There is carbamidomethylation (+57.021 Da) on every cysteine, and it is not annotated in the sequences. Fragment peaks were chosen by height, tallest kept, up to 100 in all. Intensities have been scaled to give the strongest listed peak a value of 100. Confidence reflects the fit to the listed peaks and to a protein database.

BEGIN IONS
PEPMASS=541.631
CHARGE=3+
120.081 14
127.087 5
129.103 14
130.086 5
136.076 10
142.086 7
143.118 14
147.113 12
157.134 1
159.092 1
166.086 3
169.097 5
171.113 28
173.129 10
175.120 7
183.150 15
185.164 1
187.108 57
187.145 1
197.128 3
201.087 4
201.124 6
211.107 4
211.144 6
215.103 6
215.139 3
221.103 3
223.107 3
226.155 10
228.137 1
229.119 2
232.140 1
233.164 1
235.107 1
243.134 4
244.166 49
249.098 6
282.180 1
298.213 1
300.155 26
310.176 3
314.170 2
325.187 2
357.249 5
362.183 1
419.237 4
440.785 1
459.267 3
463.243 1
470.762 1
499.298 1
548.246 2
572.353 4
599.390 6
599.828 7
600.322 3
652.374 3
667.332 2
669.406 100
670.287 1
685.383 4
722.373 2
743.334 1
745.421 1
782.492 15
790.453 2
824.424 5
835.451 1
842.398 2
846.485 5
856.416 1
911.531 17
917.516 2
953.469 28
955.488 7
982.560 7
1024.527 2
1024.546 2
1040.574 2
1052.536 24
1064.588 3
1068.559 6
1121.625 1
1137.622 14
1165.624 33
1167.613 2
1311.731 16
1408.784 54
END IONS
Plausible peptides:
- DVPLNLRDDEVLPK, 99%
Chemical formula: C71H119N19O24
Calculated monoisotopic mass: 1621.8675 Da
Backbone bonds with an ion: 7 of 13
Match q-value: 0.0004
Observed mass: 1621.871 Da
Interpreted peaks:
mz,ion
129.10,y1-H2O
130.09,y1-NH3
147.11,y1
187.11,a2
215.10,b2
226.16,y2-H2O
244.17,y2
325.19,internal PLN
357.25,y3
599.83,y10++
652.37,b6
745.42,y13-H2O++
790.45,b7-H2O
1311.73,y11
1408.78,y12

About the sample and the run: The sample was obtained from Sordaria macrospora. Conditions of this sample: material: mycelium; medium: biomalt maize medium (BMM), liquid; time: 3 days growth; extract: anti-TagRFP-T pulldown, in-gel tryptic digest. Protease for the digest: trypsin. What were the spectra measured on? Q Exactive HF. Note that fragments of known charge are reported as if singly charged.